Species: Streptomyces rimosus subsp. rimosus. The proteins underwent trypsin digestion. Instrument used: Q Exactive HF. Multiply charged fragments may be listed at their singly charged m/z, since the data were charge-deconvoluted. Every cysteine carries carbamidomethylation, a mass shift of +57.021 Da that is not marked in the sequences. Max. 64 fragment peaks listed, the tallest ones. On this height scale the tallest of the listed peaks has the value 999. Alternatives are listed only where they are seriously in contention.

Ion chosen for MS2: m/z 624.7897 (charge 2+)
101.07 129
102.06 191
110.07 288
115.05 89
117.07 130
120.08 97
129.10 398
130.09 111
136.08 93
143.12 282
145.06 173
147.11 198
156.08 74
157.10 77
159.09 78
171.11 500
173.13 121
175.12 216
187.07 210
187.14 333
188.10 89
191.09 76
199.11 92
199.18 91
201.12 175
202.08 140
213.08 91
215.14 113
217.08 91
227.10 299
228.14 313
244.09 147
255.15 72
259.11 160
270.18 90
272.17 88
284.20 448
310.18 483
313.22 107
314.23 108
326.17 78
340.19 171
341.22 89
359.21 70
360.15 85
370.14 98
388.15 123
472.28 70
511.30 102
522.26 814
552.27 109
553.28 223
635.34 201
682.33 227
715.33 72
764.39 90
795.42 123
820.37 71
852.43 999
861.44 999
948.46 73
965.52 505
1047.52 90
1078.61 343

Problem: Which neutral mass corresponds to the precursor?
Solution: That works out to 1247.565 Da: (m/z − 1.00728) × 2.

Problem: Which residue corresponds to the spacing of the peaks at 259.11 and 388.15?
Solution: A residue mass of 129.04, that of glutamate (E), matches the observed gap of 129.04.

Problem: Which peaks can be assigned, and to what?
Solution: 147.11: y1, 310.18: y2, 522.26: y4, 635.34: y5, 764.39: y6, 861.44: y7, 145.06: b2, 202.08: b3, 259.11: b4, 388.15: b5, 129.10: y1-H2O, 130.09: y1-NH3, 370.14: b5-H2O, 117.07: a2, 360.15: a5, 244.09: internal GGE, 326.17: internal LPD, 340.19: internal PEL, 552.27: internal PELPD, 715.33: internal PELPDY, 102.06: immonium E, 136.08: immonium Y

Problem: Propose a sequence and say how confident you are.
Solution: SGGGEPELPDYK [secure, 99%]